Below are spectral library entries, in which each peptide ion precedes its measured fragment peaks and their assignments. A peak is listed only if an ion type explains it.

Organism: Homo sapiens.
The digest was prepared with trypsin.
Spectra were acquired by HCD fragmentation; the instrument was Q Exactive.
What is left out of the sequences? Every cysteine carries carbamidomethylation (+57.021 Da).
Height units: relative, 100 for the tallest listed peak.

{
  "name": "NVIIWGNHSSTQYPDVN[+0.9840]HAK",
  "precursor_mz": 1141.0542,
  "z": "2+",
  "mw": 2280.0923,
  "mz_array": [110.072,186.124,209.103,214.118,327.202,355.208,440.286,470.235,569.303,626.364,763.372,781.382,912.903,921.411,934.487,944.444,977.953,1021.522,1032.477,1034.495,1132.048,1173.550,1260.583,1337.659,1347.616,1484.676,1500.721,1598.723,1655.740,1712.798,1841.818,1926.896,1954.905],
  "intensity_array": [14,28,16,68,100,58,28,32,38,10,14,74,13,28,17,24,24,13,16,14,34,10,19,17,30,25,37,11,37,18,26,16,10],
  "ann": ["imm. H","a2","internal-HA","b2","b3","y3","b4","y4","y5","b5","y7-H2O","y7","y16-NH3(2+)","y16(2+)","b8","y8","y17(2+)","b9","b18(2+)","y18(2+)","prec-H2O(2+)","y10","y11","b12","y12","y13","b13","y14","y15","b15","y16","b17","y17"]
}
Confidence in the match: 99%